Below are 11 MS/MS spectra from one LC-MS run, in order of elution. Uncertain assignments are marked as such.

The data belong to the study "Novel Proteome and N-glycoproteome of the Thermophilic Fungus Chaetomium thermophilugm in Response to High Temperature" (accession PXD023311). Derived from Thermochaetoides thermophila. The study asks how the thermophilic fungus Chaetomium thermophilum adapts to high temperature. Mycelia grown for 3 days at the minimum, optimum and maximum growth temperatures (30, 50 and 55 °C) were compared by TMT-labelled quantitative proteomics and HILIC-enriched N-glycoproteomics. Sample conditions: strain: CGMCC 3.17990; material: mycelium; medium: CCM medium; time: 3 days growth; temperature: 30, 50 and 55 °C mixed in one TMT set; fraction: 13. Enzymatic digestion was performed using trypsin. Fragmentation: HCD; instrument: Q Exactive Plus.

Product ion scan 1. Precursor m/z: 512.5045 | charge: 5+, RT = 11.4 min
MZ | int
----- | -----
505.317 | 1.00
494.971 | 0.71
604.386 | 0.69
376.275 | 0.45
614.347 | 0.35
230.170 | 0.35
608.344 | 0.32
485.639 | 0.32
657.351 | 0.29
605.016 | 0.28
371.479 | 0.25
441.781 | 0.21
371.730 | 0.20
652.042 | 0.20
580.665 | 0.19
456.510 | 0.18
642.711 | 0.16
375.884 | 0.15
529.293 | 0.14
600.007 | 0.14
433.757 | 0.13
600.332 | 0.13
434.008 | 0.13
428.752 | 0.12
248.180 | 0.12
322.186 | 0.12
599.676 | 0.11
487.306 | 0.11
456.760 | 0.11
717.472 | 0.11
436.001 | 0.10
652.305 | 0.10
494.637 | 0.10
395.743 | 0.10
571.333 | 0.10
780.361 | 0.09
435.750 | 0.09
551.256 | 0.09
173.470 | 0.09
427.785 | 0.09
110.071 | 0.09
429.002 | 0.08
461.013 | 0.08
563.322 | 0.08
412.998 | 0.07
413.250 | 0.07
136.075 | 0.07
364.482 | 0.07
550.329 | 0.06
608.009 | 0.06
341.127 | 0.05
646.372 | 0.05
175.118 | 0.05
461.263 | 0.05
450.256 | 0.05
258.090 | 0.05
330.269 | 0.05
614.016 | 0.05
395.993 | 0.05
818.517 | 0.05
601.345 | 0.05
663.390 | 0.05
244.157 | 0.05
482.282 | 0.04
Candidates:
* [+229.1629]-K[+229.1629]TGHENK[+229.1629]PC[+57.0215]TLVEK[+229.1629] via the M+1 peak, probability 0.99
Matched intensity: 48%
Protein: non-specific serine/threonine protein kinase (CTHT_0023200, G0S4Q9)
Organism: Chaetomium thermophilum
Order not fixed by the main ion series: K1-H4, E5-N6, P8-C9
Annotated peaks: {"110.07": "immonium H", "230.17": "cleaved tag", "244.16": "y2-H2O^2+", "258.09": "internal-PC[+57.0215]", "375.88": "b6^3+", "376.28": "y1", "441.78": "b4^2+", "487.31": "y2-H2O", "494.97": "b7^3+", "505.32": "y2", "563.32": "b6^2+", "580.67": "b9^3+", "604.39": "y3", "614.35": "b10^3+", "652.04": "b11^3+", "717.47": "y4", "818.52": "y5"}

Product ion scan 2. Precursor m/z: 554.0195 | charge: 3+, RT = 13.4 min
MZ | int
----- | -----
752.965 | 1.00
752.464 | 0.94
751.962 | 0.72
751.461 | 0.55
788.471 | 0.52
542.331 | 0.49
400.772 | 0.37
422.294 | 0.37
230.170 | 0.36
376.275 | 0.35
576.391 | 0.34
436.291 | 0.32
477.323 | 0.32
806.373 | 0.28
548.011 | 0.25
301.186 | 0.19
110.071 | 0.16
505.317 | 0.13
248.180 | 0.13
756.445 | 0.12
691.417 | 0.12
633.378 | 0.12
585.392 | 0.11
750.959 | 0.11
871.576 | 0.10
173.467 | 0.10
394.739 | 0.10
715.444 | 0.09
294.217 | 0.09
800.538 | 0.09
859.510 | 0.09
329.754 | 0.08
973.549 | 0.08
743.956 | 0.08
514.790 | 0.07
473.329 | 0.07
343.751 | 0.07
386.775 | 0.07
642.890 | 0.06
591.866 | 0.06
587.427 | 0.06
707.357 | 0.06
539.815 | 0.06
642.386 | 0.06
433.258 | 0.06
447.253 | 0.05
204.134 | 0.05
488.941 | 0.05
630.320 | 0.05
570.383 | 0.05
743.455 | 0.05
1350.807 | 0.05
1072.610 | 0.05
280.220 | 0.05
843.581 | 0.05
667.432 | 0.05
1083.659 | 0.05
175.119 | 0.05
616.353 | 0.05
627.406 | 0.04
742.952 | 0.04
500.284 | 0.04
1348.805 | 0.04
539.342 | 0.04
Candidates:
* [+229.1629]-K[+229.1629]VNAPDVTK[+229.1629] via the M+1 peak, probability 0.99
Matched intensity: 42%
Protein: C3H1-type domain-containing protein (CTHT_0062660, G0SE68)
Organism: Chaetomium thermophilum
Order not fixed by the main ion series: none
Annotated peaks: {"230.17": "cleaved tag", "294.22": "b1^2+", "343.75": "b2^2+", "376.28": "y1", "394.74": "y5^2+", "400.77": "b3^2+", "436.29": "b4^2+", "477.32": "y2", "542.33": "b6^2+", "548.01": "parent-NH3^3+", "576.39": "y3", "587.43": "b1", "591.87": "b7^2+", "633.38": "b8-H2O^2+", "642.39": "b8^2+", "642.89": "b8^2+ iso1", "691.42": "y4", "788.47": "y5", "800.54": "b3", "843.58": "a4", "859.51": "y6", "871.58": "b4", "973.55": "y7", "1072.61": "y8", "1083.66": "b6"}

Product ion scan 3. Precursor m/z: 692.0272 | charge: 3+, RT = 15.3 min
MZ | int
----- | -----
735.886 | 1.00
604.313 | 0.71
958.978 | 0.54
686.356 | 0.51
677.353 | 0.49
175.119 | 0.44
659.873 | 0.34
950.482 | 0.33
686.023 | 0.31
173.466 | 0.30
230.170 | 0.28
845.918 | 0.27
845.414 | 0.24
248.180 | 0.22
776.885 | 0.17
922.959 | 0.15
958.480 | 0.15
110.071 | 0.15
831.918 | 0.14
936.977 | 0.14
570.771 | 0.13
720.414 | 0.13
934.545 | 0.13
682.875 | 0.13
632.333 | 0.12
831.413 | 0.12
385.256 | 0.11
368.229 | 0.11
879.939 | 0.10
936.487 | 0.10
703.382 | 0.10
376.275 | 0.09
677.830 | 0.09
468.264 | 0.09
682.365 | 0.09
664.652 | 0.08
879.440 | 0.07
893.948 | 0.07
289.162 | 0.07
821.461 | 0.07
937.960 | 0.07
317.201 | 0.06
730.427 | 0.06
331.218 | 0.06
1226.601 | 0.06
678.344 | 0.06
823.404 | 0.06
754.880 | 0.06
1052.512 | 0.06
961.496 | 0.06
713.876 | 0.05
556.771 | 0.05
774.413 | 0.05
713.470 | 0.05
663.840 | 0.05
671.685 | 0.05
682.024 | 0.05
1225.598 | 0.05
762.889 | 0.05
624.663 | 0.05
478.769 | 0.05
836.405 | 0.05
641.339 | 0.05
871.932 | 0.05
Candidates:
* [+229.1629]-SATDVAQSELTPTHPIR with a sodium ion in place of a proton (+21.982 Da) (unlocalised), probability 0.90
Protein: 14-3-3 domain-containing protein (CTHT_0054160, G0SBN0)
Organism: Chaetomium thermophilum
Annotated peaks: {"110.07": "immonium H", "175.12": "y1", "230.17": "cleaved tag", "317.20": "b1", "368.23": "y3-NH3", "385.26": "y3", "604.31": "b4", "677.35": "y12-H2O^2+", "686.02": "parent-H2O^3+", "686.36": "y12^2+", "703.38": "b5", "720.41": "y6", "735.89": "y13^2+", "774.41": "b6", "821.46": "y7", "836.41": "b14-H2O^2+", "845.41": "b14^2+", "845.92": "b14^2+ iso1", "879.44": "y16^2+", "879.94": "y16^2+ iso1", "893.95": "b15^2+", "934.55": "y8", "950.48": "b16^2+"}

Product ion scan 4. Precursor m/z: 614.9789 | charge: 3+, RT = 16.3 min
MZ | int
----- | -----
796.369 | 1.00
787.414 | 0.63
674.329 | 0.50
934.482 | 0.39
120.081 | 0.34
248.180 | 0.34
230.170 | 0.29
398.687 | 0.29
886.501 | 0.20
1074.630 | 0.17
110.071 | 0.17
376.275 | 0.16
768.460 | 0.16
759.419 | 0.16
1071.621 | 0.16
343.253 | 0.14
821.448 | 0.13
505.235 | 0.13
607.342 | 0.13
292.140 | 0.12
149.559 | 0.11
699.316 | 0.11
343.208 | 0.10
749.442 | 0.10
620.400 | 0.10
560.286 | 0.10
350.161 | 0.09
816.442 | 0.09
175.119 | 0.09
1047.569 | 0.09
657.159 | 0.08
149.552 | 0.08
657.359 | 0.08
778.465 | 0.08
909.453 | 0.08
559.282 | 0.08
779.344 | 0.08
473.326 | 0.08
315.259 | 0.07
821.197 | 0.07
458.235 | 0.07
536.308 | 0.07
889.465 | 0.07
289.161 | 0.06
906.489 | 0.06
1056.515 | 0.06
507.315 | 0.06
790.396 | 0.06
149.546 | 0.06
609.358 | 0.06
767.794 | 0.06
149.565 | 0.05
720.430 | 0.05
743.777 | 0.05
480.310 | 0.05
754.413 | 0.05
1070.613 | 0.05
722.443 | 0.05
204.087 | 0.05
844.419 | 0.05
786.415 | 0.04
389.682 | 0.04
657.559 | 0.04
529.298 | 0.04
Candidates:
* [+229.1629]-GASDGGIFIPH[+57.0215]SENR, probability 0.75
Annotated peaks: {"110.07": "immonium H", "120.08": "immonium F", "175.12": "y1", "230.17": "cleaved tag", "289.16": "y2", "292.14": "internal-PH[+57.0215]", "350.16": "y5^2+", "389.68": "y6-H2O^2+", "398.69": "y6^2+", "505.24": "y4", "560.29": "b4", "674.33": "b6", "699.32": "y5", "759.42": "a7", "779.34": "y6-NH3", "787.41": "b7", "796.37": "y6", "906.49": "a8", "909.45": "y7", "934.48": "b8", "1047.57": "b9", "1056.52": "y8"}

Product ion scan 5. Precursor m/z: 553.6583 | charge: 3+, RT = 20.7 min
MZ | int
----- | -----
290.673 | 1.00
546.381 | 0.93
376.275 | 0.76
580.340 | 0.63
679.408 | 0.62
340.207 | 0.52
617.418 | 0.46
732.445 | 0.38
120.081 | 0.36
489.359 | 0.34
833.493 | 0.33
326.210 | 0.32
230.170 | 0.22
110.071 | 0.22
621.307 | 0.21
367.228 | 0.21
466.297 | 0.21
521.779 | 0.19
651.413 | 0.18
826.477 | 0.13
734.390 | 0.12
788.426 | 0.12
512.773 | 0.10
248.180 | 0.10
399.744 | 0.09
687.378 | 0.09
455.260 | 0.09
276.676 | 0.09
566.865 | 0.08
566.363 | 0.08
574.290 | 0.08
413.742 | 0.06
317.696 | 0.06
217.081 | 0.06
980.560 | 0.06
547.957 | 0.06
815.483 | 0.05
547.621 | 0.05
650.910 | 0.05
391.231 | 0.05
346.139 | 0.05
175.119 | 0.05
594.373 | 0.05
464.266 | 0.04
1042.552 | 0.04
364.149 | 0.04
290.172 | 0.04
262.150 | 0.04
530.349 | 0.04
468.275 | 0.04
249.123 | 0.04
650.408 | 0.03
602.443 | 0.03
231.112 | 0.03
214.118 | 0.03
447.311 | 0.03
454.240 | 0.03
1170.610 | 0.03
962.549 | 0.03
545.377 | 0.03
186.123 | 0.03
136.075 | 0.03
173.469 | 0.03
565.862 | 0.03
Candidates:
* [+229.1629]-HVNVFTDAGLK[+229.1629], probability 0.99
Matched intensity: 80%
Protein: Aspartate aminotransferase (CTHT_0000600, G0RYU4)
Organism: Chaetomium thermophilum
Peptide ends: one end was not made by the enzyme
Order not fixed by the main ion series: none
Annotated peaks: {"110.07": "immonium H", "120.08": "immonium F", "186.12": "internal-VN-CO", "214.12": "internal-VN", "217.08": "internal-TD", "230.17": "cleaved tag", "231.11": "internal-FT-H2O", "249.12": "internal-FT", "290.67": "b3^2+", "340.21": "b4^2+", "346.14": "internal-FTD-H2O", "364.15": "internal-FTD", "367.23": "b1", "376.28": "y1", "413.74": "b5^2+", "455.26": "b6-H2O^2+", "464.27": "b6^2+", "466.30": "b2", "489.36": "y2", "512.77": "b7-H2O^2+", "521.78": "b7^2+", "546.38": "y3", "580.34": "b3", "617.42": "y4", "651.41": "a4", "679.41": "b4", "732.45": "y5", "815.48": "y6-H2O", "826.48": "b5", "833.49": "y6", "962.55": "y7-H2O", "980.56": "y7", "1042.55": "b7", "1170.61": "b9"}

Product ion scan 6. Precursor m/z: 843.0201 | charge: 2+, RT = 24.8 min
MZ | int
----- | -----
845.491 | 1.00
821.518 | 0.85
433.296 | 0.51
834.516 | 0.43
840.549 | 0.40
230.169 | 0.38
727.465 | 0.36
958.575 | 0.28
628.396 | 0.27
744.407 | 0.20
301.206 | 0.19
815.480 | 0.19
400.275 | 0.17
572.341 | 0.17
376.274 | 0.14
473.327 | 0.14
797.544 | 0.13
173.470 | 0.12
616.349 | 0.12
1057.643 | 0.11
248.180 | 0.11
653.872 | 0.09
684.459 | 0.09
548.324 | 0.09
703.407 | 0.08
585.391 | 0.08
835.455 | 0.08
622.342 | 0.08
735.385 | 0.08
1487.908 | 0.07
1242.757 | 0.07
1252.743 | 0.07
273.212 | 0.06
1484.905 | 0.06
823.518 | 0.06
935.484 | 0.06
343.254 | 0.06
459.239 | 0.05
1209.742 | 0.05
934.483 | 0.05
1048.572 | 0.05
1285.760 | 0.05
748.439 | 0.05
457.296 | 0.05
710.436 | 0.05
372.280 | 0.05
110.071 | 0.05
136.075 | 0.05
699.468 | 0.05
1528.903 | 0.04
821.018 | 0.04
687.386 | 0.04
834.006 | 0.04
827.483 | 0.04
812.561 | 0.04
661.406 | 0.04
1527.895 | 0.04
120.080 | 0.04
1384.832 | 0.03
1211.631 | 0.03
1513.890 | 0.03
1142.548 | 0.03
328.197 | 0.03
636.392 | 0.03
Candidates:
* [+229.1629]-LQ[+0.9840]RVLPDVTGK[+229.1629], probability 0.45
* [+229.1629]-LQ[+0.9840]RVLDPVTGK[+229.1629], probability 0.25
These differ by one swap of neighbours.
Annotated peaks, taking the likeliest candidate: {"230.17": "cleaved tag", "343.25": "b1", "376.27": "y1", "433.30": "y2", "628.40": "b3", "699.47": "a4", "710.44": "b4-NH3", "727.47": "b4", "748.44": "y5", "823.52": "b5-NH3", "827.48": "y6-H2O", "834.01": "parent-H2O^2+", "840.55": "b5", "845.49": "y6", "958.58": "y7", "1057.64": "y8", "1252.74": "b9"}

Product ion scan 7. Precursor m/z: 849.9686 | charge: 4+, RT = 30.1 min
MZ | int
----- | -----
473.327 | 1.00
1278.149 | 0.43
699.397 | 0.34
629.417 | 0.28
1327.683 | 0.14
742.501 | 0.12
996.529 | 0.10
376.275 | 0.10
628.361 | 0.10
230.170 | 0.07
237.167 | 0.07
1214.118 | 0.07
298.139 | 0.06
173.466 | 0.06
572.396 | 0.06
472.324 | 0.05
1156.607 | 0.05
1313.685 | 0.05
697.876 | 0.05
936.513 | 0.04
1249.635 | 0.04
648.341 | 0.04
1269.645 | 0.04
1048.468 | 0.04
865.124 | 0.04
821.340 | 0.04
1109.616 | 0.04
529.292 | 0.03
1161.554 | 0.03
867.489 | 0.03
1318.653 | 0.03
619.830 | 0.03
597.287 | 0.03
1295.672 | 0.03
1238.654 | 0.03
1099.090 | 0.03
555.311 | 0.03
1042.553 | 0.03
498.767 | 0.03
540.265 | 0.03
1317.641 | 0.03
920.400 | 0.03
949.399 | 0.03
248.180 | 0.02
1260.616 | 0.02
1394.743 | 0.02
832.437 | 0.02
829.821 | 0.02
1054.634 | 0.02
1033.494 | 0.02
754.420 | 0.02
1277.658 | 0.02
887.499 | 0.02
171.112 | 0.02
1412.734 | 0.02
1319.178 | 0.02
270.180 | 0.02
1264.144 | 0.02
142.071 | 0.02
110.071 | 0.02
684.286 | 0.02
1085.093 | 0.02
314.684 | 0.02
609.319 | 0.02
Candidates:
* [+229.1629]-GNQVAPAELEGVLVQHPDIDDAGVIGVPK[+229.1629] via the M+1 peak, probability 0.99
Matched intensity: 81%
Protein: Uncharacterized protein (CTHT_0052510, G0SDP5)
Organism: Chaetomium thermophilum
Order not fixed by the main ion series: G1-Q3, P6-A7, L13-H16, P17-D18
Annotated peaks: {"110.07": "immonium H", "171.11": "internal-VA", "230.17": "cleaved tag", "237.17": "y2^2+", "270.18": "internal-GVL", "298.14": "internal-PAE", "376.28": "y1", "473.33": "y2", "529.29": "b3", "540.27": "internal-PAELE", "572.40": "y3", "597.29": "internal-PAELEG", "628.36": "b4", "629.42": "y4", "699.40": "b5", "742.50": "y5", "754.42": "y13-NH3^2+", "867.49": "b7", "936.51": "b16^2+", "996.53": "b8", "1042.55": "b18^2+", "1099.09": "b19^2+", "1109.62": "b9", "1156.61": "b20^2+", "1214.12": "b21^2+", "1238.65": "b10", "1249.64": "b22^2+", "1269.65": "b23-NH3^2+", "1277.66": "b11-H2O", "1278.15": "b23^2+", "1295.67": "b11", "1319.18": "b24-NH3^2+", "1327.68": "b24^2+", "1394.74": "b12", "1412.73": "b26^2+"}

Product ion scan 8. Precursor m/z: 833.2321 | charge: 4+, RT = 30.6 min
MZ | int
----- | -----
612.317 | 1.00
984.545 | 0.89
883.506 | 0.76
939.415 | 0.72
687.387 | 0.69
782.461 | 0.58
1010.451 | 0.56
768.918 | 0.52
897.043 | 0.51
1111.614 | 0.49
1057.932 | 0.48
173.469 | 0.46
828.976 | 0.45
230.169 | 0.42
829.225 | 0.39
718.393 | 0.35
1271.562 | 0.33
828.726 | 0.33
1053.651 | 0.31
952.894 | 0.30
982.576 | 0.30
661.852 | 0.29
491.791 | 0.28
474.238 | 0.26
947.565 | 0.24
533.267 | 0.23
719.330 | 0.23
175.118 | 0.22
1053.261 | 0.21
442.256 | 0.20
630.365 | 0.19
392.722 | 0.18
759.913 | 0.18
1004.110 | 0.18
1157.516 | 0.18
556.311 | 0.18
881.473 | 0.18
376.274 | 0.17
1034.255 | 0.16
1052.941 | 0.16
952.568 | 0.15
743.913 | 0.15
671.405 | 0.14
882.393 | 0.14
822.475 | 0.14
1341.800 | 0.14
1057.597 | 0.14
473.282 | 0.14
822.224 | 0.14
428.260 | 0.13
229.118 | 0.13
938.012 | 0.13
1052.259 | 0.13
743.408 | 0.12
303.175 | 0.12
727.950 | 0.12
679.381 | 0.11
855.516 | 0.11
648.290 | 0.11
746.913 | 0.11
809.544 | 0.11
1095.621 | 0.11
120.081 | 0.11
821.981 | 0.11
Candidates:
* [+229.1629]-EDYK[+229.1629]NDVLTPQLIK[+229.1629]PAITEALNR via the M+1 peak, probability 0.99
Matched intensity: 49%
Protein: Tyrosine--tRNA ligase (CTHT_0045260, G0S9B8)
Organism: Chaetomium thermophilum
Order not fixed by the main ion series: E1-D2, Y3-D6, P10-Q11, P15-E19, A20-N22
Annotated peaks: {"175.12": "y1", "230.17": "cleaved tag", "473.28": "y4", "474.24": "b2", "612.32": "b6^2+", "661.85": "b7^2+", "671.41": "y10^2+", "718.39": "b8^2+", "727.95": "y11^2+", "759.91": "b9-H2O^2+", "768.92": "b9^2+", "782.46": "b14^3+", "809.54": "internal-PQLIK[+229.1629]", "828.73": "parent-NH3^4+", "828.98": "parent-NH3^4+ iso1", "829.23": "parent-NH3^4+ iso2", "881.47": "b11^2+", "897.04": "y14^2+", "938.01": "b12^2+", "947.57": "y15^2+", "952.57": "y21^3+", "952.89": "y21^3+ iso1", "984.55": "y9", "1004.11": "y16^2+", "1052.26": "b22^3+", "1053.65": "y17^2+", "1341.80": "y10"}

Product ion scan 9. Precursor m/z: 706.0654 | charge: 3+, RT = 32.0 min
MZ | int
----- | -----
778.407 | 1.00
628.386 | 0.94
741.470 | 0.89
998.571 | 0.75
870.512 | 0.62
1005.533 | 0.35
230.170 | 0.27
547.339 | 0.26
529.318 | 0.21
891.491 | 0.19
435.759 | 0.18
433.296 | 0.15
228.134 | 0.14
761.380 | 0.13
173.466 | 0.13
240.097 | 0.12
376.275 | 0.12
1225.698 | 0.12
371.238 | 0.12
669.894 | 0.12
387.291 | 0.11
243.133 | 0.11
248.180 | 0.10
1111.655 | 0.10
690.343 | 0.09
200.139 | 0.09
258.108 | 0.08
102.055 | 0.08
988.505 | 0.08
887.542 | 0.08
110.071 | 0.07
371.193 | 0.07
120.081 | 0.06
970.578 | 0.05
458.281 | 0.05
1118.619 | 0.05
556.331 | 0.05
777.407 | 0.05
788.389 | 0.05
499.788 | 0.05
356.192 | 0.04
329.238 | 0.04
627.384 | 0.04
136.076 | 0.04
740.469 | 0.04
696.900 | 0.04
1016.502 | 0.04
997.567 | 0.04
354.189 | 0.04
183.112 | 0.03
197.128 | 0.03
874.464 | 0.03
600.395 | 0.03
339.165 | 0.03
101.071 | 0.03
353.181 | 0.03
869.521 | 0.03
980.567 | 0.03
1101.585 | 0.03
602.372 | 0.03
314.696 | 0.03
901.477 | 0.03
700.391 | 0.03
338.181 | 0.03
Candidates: unassigned

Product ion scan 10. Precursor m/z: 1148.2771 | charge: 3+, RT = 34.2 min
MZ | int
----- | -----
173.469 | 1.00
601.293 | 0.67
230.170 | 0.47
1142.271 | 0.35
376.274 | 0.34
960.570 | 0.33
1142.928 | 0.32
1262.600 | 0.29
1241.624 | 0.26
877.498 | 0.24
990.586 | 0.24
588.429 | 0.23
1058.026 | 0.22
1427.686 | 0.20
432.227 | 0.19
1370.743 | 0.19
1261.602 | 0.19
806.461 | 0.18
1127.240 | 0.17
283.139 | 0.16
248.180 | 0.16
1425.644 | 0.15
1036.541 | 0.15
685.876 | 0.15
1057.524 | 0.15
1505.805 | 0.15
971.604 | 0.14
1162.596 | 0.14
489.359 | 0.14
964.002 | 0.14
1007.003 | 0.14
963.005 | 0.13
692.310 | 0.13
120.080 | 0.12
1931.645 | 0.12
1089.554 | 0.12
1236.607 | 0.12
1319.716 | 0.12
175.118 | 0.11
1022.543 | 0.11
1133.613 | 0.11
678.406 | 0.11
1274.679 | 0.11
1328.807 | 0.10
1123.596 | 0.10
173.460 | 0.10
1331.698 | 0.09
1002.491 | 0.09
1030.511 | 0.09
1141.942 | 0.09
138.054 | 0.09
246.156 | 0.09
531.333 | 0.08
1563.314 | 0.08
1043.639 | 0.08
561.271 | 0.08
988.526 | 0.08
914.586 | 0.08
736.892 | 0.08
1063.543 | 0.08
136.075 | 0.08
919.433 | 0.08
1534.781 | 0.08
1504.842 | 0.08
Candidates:
* [+229.1629]-SDEMINGIINRPALGNFPPTDWADVLK[+229.1629] via the M+1 peak, probability 0.99
Matched intensity: 37%
Protein: 4-aminobutyrate aminotransferase (CTHT_0025770, G0S677)
Organism: Chaetomium thermophilum
Order not fixed by the main ion series: I5-N6, G7-I8, I9-R11, P12-N16, P18-D21, W22-D24
Annotated peaks: {"120.08": "immonium F", "230.17": "cleaved tag", "376.27": "y1", "432.23": "b2", "489.36": "y2", "561.27": "b3", "588.43": "y3", "685.88": "y10^2+", "692.31": "b4", "736.89": "b11^2+", "919.43": "b6", "960.57": "y6", "963.01": "b16^2+", "1036.54": "b17^2+", "1089.55": "b8", "1141.94": "parent-H2O^3+", "1142.27": "parent-NH3^3+", "1241.62": "b21^2+", "1370.74": "y10", "1427.69": "b24^2+", "1505.81": "y25^2+", "1563.31": "y26^2+"}

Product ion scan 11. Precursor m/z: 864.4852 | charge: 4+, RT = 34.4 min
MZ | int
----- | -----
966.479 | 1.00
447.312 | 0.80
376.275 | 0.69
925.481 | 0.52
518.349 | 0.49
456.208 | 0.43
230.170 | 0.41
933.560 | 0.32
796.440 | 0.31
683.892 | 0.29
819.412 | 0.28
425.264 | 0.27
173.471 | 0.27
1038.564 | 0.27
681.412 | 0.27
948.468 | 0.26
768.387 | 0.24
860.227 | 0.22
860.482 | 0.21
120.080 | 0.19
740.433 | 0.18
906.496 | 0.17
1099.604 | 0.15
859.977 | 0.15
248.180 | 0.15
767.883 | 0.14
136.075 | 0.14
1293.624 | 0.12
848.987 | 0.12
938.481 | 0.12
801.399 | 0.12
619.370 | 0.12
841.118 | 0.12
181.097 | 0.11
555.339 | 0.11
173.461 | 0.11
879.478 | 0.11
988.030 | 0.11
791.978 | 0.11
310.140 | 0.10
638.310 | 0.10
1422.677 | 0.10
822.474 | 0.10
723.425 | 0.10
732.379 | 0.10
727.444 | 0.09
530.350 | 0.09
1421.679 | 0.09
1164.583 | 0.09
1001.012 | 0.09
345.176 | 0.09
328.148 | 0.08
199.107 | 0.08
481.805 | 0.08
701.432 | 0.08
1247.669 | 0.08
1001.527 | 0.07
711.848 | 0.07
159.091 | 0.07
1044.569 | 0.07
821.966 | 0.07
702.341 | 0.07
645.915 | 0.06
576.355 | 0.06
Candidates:
* [+229.1629]-FK[+229.1629]DIFQELYDNEYK[+229.1629]PLFEAK[+229.1629] via the M+1 peak, probability 0.99
Matched intensity: 44%
Protein: Isocitrate dehydrogenase [NADP] (CTHT_0046180, G0S9K2)
Organism: Chaetomium thermophilum
Order not fixed by the main ion series: F1-D3, N11-E12, P15-L16
Annotated peaks: {"120.08": "immonium F", "136.08": "immonium Y", "230.17": "cleaved tag", "376.28": "y1", "425.26": "b3^2+", "447.31": "y2", "481.81": "b4^2+", "555.34": "b5^2+", "576.36": "y3", "619.37": "b6^2+", "645.92": "y7^2+", "683.89": "b7^2+", "723.43": "y4", "727.44": "y8^2+", "740.43": "b8^2+", "821.97": "b9^2+", "822.47": "b9^2+ iso1", "841.12": "b14^3+", "848.99": "y10^2+", "859.98": "parent-NH3^4+", "860.23": "parent-NH3^4+ iso1", "860.48": "parent-NH3^4+ iso2", "879.48": "b10^2+", "906.50": "y11^2+", "933.56": "y6", "988.03": "y12^2+", "1001.01": "b12^2+", "1044.57": "y13^2+"}